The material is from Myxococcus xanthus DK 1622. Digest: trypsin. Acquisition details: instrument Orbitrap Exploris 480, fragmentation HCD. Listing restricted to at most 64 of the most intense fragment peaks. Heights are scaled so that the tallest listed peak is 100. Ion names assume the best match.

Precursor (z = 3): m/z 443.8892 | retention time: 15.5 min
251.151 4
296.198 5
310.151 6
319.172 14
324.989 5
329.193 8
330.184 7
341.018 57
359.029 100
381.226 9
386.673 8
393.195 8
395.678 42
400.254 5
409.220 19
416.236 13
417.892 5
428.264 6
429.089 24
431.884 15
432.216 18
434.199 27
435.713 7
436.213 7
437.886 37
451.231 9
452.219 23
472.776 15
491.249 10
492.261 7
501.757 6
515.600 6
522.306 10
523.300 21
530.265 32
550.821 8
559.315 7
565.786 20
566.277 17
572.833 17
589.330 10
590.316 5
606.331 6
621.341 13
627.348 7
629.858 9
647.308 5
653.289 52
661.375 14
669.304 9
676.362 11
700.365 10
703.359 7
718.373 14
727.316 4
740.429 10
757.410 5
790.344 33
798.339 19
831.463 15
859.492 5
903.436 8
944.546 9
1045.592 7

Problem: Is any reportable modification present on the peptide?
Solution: No, there is none to report.

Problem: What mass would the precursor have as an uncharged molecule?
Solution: Taking the proton mass 1.00728 off the m/z and then multiplying by 3 gives 1328.646 Da.

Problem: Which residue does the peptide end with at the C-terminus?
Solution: Arginine, written R.

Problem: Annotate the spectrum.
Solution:
- y3, 451.23
- y5, 653.29
- y6, 790.34
- y6^2+, 395.68
- y7, 903.44
- y7^2+, 452.22
- y8^2+, 501.76
- y9^2+, 530.27
- y10^2+, 565.79
- y3-NH3, 434.20
- y6-H2O^2+, 386.67
- b4-H2O, 310.15
- b5-H2O, 409.22
- b6-H2O, 522.31
- b7-H2O^2+, 330.18
- prec-H2O^3+, 437.89

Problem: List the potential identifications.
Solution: QAAGVIHSDFER
Confidence: very high

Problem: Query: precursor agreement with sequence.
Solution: The calculated m/z is 443.8897, so the error is -1.2 ppm.

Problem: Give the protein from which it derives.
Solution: Ribosome-binding ATPase YchF (ychF, Q1DF97), residues 309 to 320.

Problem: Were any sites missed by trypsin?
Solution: Missed cleavages: none.

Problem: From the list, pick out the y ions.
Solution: y3, y5, y6, y7, y8, y9 and y10.